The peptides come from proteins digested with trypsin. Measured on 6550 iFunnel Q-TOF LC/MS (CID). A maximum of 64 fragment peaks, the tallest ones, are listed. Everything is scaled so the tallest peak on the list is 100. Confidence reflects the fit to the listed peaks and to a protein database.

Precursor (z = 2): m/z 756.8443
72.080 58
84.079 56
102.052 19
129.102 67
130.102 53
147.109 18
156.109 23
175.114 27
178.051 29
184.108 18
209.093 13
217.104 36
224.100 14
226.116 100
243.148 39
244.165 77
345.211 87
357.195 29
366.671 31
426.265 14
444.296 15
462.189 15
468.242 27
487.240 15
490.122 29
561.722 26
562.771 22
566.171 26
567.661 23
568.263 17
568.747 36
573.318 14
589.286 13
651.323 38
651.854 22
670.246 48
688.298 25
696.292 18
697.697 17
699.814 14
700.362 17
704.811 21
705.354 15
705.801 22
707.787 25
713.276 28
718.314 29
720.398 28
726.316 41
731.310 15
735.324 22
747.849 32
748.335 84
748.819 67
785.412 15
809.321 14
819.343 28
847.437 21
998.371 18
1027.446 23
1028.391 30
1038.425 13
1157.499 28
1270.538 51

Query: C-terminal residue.
Lysine, K.

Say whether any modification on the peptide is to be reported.
Yes, this peptide carries carbamidomethylation on C6.

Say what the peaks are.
{"244.165": "y2 +PK", "345.211": "y3 +T", "573.318": "y5 +EV", "1027.446": "y8 +YC[Carbamidomethyl]M", "1270.538": "y10 +NE", "699.814": "y11^2 +K", "243.148": "b2 +NK", "357.195": "b3 +N", "809.321": "b6 +EYC[Carbamidomethyl]", "129.102": "y1-H2O", "426.265": "y4-H2O", "226.116": "b2-NH3", "747.849": "prec-H2O^2", "748.335": "prec-NH3^2", "72.080": "V immonium"}

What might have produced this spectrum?
- NKNEYC[Carbamidomethyl]MEVTPK (99%)

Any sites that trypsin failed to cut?
1, after K2.

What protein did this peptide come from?
UTP--glucose-1-phosphate uridylyltransferase (L484_007784, W9S3E1, Morus notabilis), residues 247 to 258.

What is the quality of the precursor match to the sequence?
Error in ppm: -0.5 (calculated m/z 756.8447).

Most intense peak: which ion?
The peak at m/z 226.116 is b2-NH3: the first 2 residues (NK), charge 1+ after loss of ammonia.